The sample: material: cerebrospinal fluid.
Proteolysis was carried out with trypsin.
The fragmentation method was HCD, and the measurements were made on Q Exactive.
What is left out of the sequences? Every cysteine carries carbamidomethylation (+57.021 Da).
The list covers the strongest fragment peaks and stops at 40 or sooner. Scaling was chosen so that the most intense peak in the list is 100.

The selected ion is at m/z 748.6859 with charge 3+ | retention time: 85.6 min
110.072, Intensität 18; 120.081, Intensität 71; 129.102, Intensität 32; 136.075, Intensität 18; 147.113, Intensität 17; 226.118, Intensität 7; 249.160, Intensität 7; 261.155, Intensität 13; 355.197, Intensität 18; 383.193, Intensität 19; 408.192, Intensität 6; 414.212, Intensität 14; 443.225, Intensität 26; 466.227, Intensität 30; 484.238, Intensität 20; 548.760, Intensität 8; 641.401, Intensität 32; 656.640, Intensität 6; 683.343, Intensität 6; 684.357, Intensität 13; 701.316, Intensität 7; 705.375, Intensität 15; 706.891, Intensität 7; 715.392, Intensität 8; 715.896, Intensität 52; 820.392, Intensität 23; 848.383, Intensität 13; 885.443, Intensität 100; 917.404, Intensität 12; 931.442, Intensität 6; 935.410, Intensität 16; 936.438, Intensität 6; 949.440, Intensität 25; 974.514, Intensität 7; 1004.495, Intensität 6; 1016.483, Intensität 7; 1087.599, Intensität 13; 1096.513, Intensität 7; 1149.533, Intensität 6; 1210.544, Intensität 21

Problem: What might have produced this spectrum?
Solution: LYHSEAFSVNFEDTEEAKK (0.99)

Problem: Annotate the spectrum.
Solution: 147.113 (y1 +K); 705.375 (y6); 820.392 (y7 +D); 949.440 (y8 +E); 1096.513 (y9 +F); 548.760 (y9++); 1210.544 (y10 +N); 414.212 (b3 +LYH); 701.316 (b6 +SEA); 848.383 (b7 +F); 935.410 (b8 +S); 129.102 (y1-H2O); 931.442 (y8-H2O); 466.227 (y8-H2O++); 917.404 (b8-H2O); 1016.483 (b9-H2O); 249.160 (a2); 110.072 (H immonium); 120.081 (F immonium); 136.075 (Y immonium)

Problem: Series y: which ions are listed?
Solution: y1, y6, y7, y8, y9 and y10.

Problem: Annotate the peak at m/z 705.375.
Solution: The peak at m/z 705.375 comes from y6, that is, the last 6 residues (TEEAKK), charge 1+.

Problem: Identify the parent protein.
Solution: Alpha-1-antitrypsin (SERPINA1, F6U0C8), residues 201 to 219 (other genes whose proteins hold it: 1).